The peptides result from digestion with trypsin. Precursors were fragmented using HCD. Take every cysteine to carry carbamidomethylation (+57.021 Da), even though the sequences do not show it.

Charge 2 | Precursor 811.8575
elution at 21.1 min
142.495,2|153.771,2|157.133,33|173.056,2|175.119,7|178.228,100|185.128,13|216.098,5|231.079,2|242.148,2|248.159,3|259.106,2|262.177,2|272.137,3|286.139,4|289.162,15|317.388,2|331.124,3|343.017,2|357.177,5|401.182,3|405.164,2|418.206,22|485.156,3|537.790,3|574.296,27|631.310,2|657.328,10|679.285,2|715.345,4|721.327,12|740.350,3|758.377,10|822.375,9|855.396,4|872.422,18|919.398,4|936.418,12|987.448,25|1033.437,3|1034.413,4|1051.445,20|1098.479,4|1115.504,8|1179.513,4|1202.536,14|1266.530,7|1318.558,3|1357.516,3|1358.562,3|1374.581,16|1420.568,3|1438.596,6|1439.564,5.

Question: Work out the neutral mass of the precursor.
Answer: 1621.700 Da, from (m/z − 1.00728) × 2.

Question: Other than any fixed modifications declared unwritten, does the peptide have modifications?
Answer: Yes, specifically oxidation on M10.

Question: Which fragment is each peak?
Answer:
  175.12 y1 +R
  289.16 y2 +N
  418.21 y3 +E
  574.30 y5 +GV
  721.33 y6 +M[+15.9949]
  822.38 y7 +T
  936.42 y8 +N
  1051.45 y9 +D
  1179.51 y10 +Q
  1266.53 y11 +S
  1438.60 y13 +GD
  185.13 b2 +AL
  242.15 b3 +G
  357.18 b4 +D
  272.14 y2-NH3
  401.18 y3-NH3
  657.33 y6-CH4SO
  758.38 y7-CH4SO
  872.42 y8-CH4SO
  919.40 y8-NH3
  987.45 y9-CH4SO
  1033.44 y9-H2O
  1034.41 y9-NH3
  1115.50 y10-CH4SO
  1202.54 y11-CH4SO
  1374.58 y13-CH4SO
  1420.57 y13-H2O
  157.13 a2
  173.06 int. GD
  216.10 int. SQ
  286.14 int. LGD
  331.12 int. DSQ

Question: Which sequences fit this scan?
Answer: ALGDSQDNTM[+15.9949]GVENR
Confidence: firm

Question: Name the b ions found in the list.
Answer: b2, b3 and b4.

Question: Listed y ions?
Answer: y1, y2, y3, y5, y6, y7, y8, y9, y10, y11 and y13.

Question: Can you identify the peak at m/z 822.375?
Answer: m/z 822.375: y7, the last 7 residues (TMGVENR), charge 1+.

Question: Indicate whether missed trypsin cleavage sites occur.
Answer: The peptide contains none.